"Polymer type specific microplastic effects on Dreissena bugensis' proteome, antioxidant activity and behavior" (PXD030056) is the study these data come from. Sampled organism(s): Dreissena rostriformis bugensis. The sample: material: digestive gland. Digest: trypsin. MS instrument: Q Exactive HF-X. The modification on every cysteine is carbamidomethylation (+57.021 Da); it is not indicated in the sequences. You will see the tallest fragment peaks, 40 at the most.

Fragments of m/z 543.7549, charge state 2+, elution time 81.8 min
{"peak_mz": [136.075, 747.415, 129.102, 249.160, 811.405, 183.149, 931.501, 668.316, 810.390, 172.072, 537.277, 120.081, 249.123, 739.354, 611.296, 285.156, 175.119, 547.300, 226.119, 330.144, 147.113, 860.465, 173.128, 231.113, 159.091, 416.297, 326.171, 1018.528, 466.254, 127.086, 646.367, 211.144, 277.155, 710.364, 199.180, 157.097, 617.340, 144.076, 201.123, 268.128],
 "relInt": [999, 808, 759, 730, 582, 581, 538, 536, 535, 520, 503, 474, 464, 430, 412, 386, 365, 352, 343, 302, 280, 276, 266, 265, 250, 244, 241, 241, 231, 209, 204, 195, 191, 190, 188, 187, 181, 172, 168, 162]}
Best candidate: EFAAMSQFR
How sure: 0.99
Mods: none | Chemical formula: C48H71N13O14S | Monoisotopic mass: 1085.4964 Da | Intensity explained: 24% | Measured neutral mass: 1085.495 Da
Ion assignments: [(120.081, "F immonium"), (175.119, "y1"), (249.123, "a2"), (330.144, "b3-H2O"), (537.277, "y4"), (668.316, "y5"), (739.354, "y6"), (810.390, "y7")]